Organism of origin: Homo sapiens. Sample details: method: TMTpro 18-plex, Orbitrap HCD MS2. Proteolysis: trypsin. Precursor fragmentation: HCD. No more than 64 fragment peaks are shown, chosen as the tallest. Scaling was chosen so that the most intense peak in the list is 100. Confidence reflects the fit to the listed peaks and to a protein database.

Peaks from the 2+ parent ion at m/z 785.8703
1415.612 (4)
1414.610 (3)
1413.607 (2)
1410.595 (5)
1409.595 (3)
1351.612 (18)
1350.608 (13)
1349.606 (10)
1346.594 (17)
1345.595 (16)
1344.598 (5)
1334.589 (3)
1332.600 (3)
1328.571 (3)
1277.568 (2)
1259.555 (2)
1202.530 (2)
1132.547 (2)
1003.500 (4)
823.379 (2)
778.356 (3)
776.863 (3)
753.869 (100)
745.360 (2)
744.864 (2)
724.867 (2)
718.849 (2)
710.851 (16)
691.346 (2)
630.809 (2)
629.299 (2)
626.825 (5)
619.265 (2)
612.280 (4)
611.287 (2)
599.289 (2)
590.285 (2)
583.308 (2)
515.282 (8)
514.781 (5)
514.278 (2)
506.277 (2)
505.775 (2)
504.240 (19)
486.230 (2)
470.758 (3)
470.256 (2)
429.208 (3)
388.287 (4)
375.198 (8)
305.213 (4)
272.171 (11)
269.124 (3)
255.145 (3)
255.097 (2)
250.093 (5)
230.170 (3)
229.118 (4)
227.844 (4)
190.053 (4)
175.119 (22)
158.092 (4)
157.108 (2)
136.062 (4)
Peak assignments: 175.119 y1 +R, 375.198 y3 +AE, 504.240 y4 +E, 619.265 y5 +D, 583.308 y7++ +NK[TMTpro], 626.825 y8++ +S, 691.346 y9++ +E, 190.053 b1 +[Acetyl]-M[Oxidation], 157.108 y1-H2O, 158.092 y1-NH3, 486.230 y4-H2O, 255.097 b2-CH4SO, 1003.500 b6-CH4SO, 1132.547 b7-CH4SO, 753.869 prec-CH4SO++, 776.863 prec-H2O++, 305.213 intact tag
Best candidate: [Acetyl]-M[Oxidation]ESNK[TMTpro]DEAER
Confidence in the match: 99%
Other contenders: nothing close
Chemical formula: C56[13C]7H104N16[15N]2O26S | Calculated mass: 1569.7265 Da | Backbone bonds with an ion: 7 of 9 | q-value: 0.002 | Protein: DnaJ homolog subfamily B member 12 (DNAJB12, Q9NXW2) | Organism: Homo sapiens | Measured neutral mass: 1569.726 Da | Stretches of unproven order: N4-K5, A8-E9